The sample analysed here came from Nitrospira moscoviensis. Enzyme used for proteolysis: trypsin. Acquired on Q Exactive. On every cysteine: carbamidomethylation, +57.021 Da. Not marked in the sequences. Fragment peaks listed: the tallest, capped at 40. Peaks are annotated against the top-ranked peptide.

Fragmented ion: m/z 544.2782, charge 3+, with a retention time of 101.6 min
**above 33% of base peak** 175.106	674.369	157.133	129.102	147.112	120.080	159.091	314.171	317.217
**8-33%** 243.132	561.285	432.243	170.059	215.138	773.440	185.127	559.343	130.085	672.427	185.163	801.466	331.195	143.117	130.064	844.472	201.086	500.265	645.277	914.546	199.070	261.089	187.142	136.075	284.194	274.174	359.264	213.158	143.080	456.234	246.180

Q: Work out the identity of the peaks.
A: {"147.11": "y1", "317.22": "y3", "432.24": "y4", "561.29": "y5", "674.37": "y6", "773.44": "y7", "844.47": "y8", "645.28": "b6", "129.10": "y1-H2O", "130.09": "y1-NH3", "284.19": "int(AVL)", "159.09": "imm. W"}

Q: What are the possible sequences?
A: AGMWQAAAAVLEDGLK
How sure: secure, 99%
Probably co-isolated: AIESMSVLELAELVK, charge 3, m/z 544.63; its peaks: b2 185.13, y2 246.18, b3 314.17, y3 359.26, y5 559.34, y6 672.43, y7 801.47, y8 914.55